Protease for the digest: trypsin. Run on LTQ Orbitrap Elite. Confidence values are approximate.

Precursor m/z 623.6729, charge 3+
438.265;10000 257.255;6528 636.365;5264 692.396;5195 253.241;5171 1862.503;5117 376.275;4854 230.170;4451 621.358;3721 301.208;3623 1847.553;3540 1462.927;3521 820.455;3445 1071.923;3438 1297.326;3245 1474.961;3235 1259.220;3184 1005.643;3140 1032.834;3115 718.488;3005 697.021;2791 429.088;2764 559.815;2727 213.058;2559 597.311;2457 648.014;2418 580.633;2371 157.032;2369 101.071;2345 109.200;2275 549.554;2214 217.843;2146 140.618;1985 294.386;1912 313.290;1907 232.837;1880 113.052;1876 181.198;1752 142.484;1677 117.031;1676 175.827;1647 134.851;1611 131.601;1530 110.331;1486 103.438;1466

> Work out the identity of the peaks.
101.071  imm(Q)
230.170  whole tag
301.208  b1
376.275  y1
438.265  b2
621.358  y3
636.365  b4
692.396  y4
820.455  b6

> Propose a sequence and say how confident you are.
1) [TMT6plex]-AHPTPSQTQANMK[TMT6plex] (confidence 0.99)

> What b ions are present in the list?
b1, b2, b4 and b6.

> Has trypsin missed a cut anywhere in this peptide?
Count: 0.